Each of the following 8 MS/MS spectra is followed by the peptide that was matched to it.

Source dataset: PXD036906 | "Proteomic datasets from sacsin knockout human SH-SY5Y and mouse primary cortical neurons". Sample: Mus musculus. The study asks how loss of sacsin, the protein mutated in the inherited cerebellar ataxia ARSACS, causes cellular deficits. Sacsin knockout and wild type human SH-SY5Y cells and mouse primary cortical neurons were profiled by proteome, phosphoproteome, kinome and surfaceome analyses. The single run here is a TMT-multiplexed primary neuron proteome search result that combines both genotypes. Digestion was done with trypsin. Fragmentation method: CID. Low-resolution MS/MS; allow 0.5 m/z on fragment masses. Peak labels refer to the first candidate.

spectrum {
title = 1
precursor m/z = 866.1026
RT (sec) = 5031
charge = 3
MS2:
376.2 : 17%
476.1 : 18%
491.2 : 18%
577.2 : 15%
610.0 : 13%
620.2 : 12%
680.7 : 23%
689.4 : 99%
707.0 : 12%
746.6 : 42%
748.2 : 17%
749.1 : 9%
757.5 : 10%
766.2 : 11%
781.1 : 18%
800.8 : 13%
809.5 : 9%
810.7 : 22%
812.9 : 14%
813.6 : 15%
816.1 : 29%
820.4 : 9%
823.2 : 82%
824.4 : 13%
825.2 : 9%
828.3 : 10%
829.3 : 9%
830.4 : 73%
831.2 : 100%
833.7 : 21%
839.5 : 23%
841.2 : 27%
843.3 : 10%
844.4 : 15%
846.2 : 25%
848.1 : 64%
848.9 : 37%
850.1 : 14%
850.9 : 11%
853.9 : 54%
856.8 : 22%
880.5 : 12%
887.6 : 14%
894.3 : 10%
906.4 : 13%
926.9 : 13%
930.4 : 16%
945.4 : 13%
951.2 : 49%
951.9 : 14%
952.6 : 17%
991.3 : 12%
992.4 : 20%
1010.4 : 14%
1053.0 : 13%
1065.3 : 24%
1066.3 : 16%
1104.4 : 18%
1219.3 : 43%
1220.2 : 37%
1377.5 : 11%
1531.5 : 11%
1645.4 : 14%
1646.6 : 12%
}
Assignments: y1 +K[TMT6plex] (376.2), y2 +D (491.2), y3 +E (620.2), y4 +S (707.0), y6 +PF (951.2), y6(2+) (476.1), y7 +N (1065.3), y10 +PSQ (1377.5), y10(2+) (689.4), y11(2+) +D (746.6), y12(2+) +Q (810.7), y17(2+) (1010.4), b3 +[TMT6plex]-FSI (577.2), b6 +GGG (748.2), b9 +IDQ (1104.4), b10 +D (1219.3), b10(2+) (610.0), b13 +PSQ (1531.5), b13(2+) (766.2), b14(2+) +N (823.2), b16(2+) +PF (945.4), b7-H2O (843.3), b6 M+1 (749.1), y7 M+1 (1066.3), b10 M+1 (1220.2)
Sequence: [TMT6plex]-FSIGGGIDQDPSQNPFSEDK[TMT6plex]
Match probability: 99%
Calculated monoisotopic mass: 2595.2859 Da
Bonds covered: 11 of 19
Protein's organism: Mus musculus
Specificity: one end was not made by the enzyme
Order not shown by the fragments: F1-I3, I7-D8, P11-Q13, P15-F16

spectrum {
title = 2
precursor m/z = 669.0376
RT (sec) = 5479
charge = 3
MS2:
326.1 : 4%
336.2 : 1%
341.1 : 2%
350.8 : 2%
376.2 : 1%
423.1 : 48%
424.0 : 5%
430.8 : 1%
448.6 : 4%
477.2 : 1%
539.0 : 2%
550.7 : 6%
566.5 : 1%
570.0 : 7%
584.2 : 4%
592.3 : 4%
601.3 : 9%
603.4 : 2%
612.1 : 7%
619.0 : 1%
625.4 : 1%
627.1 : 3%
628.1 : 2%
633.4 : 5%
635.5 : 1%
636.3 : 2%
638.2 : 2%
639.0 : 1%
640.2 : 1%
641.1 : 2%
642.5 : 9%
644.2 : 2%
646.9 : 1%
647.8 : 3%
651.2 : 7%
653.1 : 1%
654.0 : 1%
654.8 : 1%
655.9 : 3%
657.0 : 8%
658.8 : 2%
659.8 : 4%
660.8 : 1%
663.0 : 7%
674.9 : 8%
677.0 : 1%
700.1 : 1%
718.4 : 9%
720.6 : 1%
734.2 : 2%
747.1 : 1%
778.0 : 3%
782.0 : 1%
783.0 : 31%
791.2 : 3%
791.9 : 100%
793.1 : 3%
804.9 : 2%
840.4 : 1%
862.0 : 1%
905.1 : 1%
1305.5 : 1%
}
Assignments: y2 +C[Trioxidation]R (326.1), y3 +P (423.1), y4 +F (570.0), y5 +S (657.0), b6(2+) (550.7), b7(2+) +T (601.3), b8(2+) +F (674.9), b9(2+) +S (718.4), b10(2+) +F (791.9), b7-H2O(2+) (592.3), b10-H2O(2+) (783.0), precursor-H2O(3+) (663.0), y3 M+1 (424.0)
Sequence: [TMT6plex]-K[TMT6plex]LPVGFTFSFPC[Trioxidation]R
Match probability: 90%
Calculated monoisotopic mass: 2004.0908 Da
Bonds covered: 6 of 12
Protein's organism: Mus musculus
Order not shown by the fragments: K1-F6, C12-R13

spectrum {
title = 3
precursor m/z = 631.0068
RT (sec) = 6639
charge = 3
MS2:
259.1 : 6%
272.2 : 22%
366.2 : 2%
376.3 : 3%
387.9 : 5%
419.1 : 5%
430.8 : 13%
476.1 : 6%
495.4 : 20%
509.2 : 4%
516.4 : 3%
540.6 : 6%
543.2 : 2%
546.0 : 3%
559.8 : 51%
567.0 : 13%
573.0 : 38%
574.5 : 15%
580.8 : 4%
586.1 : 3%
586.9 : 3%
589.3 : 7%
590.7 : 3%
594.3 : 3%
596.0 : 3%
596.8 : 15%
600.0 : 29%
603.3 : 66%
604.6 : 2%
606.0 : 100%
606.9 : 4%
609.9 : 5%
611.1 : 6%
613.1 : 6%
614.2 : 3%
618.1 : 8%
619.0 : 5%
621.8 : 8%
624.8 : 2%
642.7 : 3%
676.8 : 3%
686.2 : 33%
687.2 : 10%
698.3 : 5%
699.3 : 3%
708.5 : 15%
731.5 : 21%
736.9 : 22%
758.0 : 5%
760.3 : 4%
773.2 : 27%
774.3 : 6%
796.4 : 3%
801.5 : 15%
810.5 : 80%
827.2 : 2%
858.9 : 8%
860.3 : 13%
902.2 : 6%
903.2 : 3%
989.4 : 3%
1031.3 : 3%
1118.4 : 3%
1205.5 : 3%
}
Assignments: y3 +PVG (272.2), y4 +F (419.1), y5 +G (476.1), y6 +L (589.3), y7 +P (686.2), y8 +S (773.2), y9 +E (902.2), y10 +E (1031.3), b4 (618.1), b5 +I (731.5), b6 +E (860.3), b6(2+) (430.8), b7 +E (989.4), b7(2+) (495.4), b8 +E (1118.4), b8(2+) (559.8), b9 +S (1205.5), b9(2+) (603.3), b11(2+) +PL (708.5), b12(2+) +G (736.9), b13(2+) +F (810.5), b14(2+) +P (858.9), b13-H2O(2+) (801.5), y7 M+1 (687.2), y8 M+1 (774.3), y9 M+1 (903.2)
Sequence: [TMT6plex]-IFGAIEEESPLGFPVG
Match probability: 99%
Calculated monoisotopic mass: 1889.9978 Da
Bonds covered: 11 of 15
Protein's organism: Mus musculus
Specificity: one end was not made by the enzyme
Order not shown by the fragments: I1-A4, V15-G16

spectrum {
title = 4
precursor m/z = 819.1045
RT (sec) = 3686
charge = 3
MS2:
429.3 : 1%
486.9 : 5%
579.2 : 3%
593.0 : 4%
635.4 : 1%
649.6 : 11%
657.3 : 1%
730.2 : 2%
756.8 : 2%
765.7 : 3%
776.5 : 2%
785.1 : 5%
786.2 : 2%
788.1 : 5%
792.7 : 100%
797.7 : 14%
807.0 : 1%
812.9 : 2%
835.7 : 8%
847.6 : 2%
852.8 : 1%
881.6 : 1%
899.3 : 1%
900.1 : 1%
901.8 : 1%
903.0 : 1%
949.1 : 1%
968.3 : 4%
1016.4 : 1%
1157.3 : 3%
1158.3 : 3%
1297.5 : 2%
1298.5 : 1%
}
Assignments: y7 (785.1), y10 +PC[Carbamidomethyl]D (1157.3), y10(2+) (579.2), b7(2+) (486.9), b9(2+) +VL (593.0), b10 +L (1297.5), b10(2+) (649.6), b13(2+) +PC[Carbamidomethyl]D (835.7), y7 M+1 (786.2), b10 M+1 (1298.5)
Sequence: [TMT6plex]-SVLRGDDVLLPC[Carbamidomethyl]DQPSNLAR picked at isotope +1
Match probability: 90%
Calculated monoisotopic mass: 2453.2899 Da
Bonds covered: 4 of 19
Protein's organism: Mus musculus
Order not shown by the fragments: S1-D7, V8-L9, P11-D13, Q14-R20

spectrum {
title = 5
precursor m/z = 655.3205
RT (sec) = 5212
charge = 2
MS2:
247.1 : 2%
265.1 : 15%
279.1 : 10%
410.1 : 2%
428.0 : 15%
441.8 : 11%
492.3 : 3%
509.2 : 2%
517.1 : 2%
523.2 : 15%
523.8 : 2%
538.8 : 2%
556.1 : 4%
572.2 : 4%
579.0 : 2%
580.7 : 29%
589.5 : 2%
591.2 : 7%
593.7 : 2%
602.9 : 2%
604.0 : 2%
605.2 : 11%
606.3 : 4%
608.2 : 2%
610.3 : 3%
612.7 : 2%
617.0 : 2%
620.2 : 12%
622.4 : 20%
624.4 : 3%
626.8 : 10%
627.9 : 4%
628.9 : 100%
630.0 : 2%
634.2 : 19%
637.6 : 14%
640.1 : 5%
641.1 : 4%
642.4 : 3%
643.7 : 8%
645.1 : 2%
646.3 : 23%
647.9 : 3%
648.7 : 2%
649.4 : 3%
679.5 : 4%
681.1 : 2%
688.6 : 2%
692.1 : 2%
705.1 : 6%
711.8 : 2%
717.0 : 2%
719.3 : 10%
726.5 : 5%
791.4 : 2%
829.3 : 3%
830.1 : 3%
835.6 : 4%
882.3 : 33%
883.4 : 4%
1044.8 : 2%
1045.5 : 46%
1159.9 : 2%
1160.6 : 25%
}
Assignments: y2 +DM (265.1), y3 +Y (428.0), y4 +Y (591.2), y5 +N (705.1), b2 +[TMT6plex]-VY (492.3), b3 +I (605.2), b4 +N (719.3), b5 +Y (882.3), b6 +Y (1045.5), b7 +D (1160.6), precursor-H2O(2+) (646.3), b3 M+1 (606.3), b5 M+1 (883.4)
Sequence: [TMT6plex]-VYINYYDM
Match probability: 99%
Calculated monoisotopic mass: 1308.6263 Da
Bonds covered: 6 of 7
Protein's organism: Mus musculus
Specificity: one end was not made by the enzyme
Order not shown by the fragments: V1-Y2

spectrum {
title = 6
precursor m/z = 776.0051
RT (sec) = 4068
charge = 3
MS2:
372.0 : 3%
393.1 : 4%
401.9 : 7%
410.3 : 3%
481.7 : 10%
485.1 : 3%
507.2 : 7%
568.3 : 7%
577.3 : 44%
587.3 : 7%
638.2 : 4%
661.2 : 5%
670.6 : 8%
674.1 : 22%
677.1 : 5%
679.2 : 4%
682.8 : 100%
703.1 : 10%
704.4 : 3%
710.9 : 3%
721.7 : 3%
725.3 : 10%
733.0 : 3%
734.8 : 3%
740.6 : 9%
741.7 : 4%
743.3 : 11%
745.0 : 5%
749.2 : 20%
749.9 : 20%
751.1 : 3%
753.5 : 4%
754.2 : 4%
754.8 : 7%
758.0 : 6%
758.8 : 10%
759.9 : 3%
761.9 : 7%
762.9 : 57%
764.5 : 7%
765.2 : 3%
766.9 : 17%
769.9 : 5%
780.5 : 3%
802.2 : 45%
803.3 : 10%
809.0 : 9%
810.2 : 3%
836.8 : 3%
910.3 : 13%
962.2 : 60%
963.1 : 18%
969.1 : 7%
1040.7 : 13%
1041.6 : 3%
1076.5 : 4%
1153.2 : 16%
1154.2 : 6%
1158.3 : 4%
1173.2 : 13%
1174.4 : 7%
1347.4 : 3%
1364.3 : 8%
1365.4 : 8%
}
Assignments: y3 +FAR (393.1), y4 +N (507.2), y5 +M (638.2), y7 +GN (809.0), y8 +C[Carbamidomethyl] (969.1), y8(2+) (485.1), y10 +PS (1153.2), y10(2+) (577.3), y12 +PN (1364.3), y12(2+) (682.8), y13(2+) +C[Carbamidomethyl] (762.9), b2 +[TMT6plex]-N[Deamidated]G (401.9), b4 +DW (703.1), b5 +V (802.2), b6 +C[Carbamidomethyl] (962.2), b6(2+) (481.7), b8 +PN (1173.2), b10(2+) +PS (679.2), b14(2+) (910.3), b16(2+) +NF (1040.7), y12-NH3 (1347.4), b10-H2O(2+) or b10-NH3(2+) (670.6), y12-NH3(2+) or y12-H2O(2+) (674.1), b5 M+1 (803.3), y7 M+1 (810.2), b6 M+1 (963.1), y10 M+1 (1154.2), b8 M+1 (1174.4), y12 M+1 (1365.4)
Sequence: [TMT6plex]-N[Deamidated]GDWVC[Carbamidomethyl]PNPSC[Carbamidomethyl]GNMNFAR
Match probability: 90%
Calculated monoisotopic mass: 2324.9928 Da
Bonds covered: 11 of 17
Protein's organism: Mus musculus
Order not shown by the fragments: N1-G2, D3-W4, P7-N8, P9-S10, G12-N13, A17-R18

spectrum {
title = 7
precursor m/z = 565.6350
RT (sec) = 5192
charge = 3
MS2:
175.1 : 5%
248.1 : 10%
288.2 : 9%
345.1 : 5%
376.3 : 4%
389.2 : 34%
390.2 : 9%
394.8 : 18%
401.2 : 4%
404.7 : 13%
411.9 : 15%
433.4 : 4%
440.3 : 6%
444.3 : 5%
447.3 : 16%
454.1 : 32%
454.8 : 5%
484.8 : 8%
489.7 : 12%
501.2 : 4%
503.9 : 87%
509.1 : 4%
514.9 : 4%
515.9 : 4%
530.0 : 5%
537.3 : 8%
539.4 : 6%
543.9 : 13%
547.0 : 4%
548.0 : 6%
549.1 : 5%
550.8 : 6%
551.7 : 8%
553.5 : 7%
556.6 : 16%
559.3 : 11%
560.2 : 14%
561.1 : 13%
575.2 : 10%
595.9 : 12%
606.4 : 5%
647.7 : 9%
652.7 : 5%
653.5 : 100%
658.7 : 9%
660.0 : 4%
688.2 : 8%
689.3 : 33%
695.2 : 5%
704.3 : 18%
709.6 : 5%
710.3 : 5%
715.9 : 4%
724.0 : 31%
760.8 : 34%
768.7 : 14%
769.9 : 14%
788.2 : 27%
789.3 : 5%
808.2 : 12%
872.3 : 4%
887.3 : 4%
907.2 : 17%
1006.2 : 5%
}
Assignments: y3 +LLR (401.2), y4 +C[Carbamidomethyl] (561.1), y5 +Q (689.3), y5(2+) (345.1), y6 +V (788.2), y6(2+) (394.8), y7 +V (887.3), y10(2+) +SW[Dioxidation]L (653.5), b4 (808.2), b4(2+) (404.7), b5 +V (907.2), b5(2+) (454.1), b6 +V (1006.2), b6(2+) (503.9), b8(2+) +QC[Carbamidomethyl] (647.7), b9(2+) +L (704.3), b10(2+) +L (760.8), y6 M+1 (789.3)
Sequence: [TMT6plex]-C[Carbamidomethyl]SW[Dioxidation]LVVQC[Carbamidomethyl]LLR
Match probability: 85%
Calculated monoisotopic mass: 1693.8847 Da
Bonds covered: 8 of 10
Protein's organism: Mus musculus
Order not shown by the fragments: S2-L4

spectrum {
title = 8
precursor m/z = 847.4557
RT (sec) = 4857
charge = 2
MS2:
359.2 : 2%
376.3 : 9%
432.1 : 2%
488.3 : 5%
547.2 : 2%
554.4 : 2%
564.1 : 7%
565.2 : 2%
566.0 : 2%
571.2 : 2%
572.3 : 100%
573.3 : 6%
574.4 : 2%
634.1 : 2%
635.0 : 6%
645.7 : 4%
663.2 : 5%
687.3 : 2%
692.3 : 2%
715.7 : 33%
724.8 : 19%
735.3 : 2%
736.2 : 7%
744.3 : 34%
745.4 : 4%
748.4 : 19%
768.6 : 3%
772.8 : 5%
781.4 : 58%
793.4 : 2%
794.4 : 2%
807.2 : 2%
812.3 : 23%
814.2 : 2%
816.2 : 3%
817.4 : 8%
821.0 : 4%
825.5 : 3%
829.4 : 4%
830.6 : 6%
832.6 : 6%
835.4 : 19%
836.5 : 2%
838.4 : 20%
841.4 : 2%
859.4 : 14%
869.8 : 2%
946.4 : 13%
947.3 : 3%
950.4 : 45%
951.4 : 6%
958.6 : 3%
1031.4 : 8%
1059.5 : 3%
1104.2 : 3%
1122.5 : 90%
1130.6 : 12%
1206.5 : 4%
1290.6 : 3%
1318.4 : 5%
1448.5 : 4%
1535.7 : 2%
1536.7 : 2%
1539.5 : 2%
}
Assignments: y1 +K[TMT6plex] (376.3), y3 +PV (572.3), y4 +D (687.3), y5 +G (744.3), y6 +N[Deamidated] (859.4), y7 +V (958.6), y8 +T (1059.5), y9 +F (1206.5), b2 +[TMT6plex]-EE (488.3), b4 +FT (736.2), b5 +V (835.4), b6 +N[Deamidated] (950.4), b8 +GD (1122.5), b10 +PV (1318.4), y6-H2O (841.4), b5-H2O (817.4), a10 (1290.6), precursor-H2O(2+) (838.4), y3 M+1 (573.3), y5 M+1 (745.4), b5 M+1 (836.5), b6 M+1 (951.4)
Sequence: [TMT6plex]-EEFTVN[Deamidated]GDPVK[TMT6plex]
Match probability: 99%
Calculated monoisotopic mass: 1692.8976 Da
Bonds covered: 8 of 10
Protein's organism: Mus musculus
Order not shown by the fragments: E1-E2, P9-V10